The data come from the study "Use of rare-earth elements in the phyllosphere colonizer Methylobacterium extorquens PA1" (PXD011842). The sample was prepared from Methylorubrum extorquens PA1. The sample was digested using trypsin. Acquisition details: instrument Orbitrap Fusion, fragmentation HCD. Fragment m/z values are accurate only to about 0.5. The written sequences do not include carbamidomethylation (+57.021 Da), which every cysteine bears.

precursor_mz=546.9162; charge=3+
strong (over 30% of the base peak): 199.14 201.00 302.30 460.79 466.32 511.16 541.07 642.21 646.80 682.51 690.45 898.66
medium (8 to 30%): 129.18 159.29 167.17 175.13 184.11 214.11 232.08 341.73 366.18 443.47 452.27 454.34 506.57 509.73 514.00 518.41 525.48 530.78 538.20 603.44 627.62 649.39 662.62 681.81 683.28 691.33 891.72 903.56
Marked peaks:
mz,ion
175.13,y1
232.08,a2
366.18,y6(2+)
443.47,y8-H2O(2+)
452.27,y8(2+)
460.79,y12(3+)
466.32,y4
509.73,y9(2+) or b9-H2O(2+)
541.07,p-H2O(3+)
603.44,y5
642.21,y11(2+)
690.45,y12(2+)
903.56,y8
Sequence: QMPTYDGDKHFGSR (confidence 99%)
Modified residues: none; Calculated monoisotopic mass: 1637.7256 Da; Precursor mass error: +0.7 ppm; Explained intensity: 40%; Observed mass: 1637.727 Da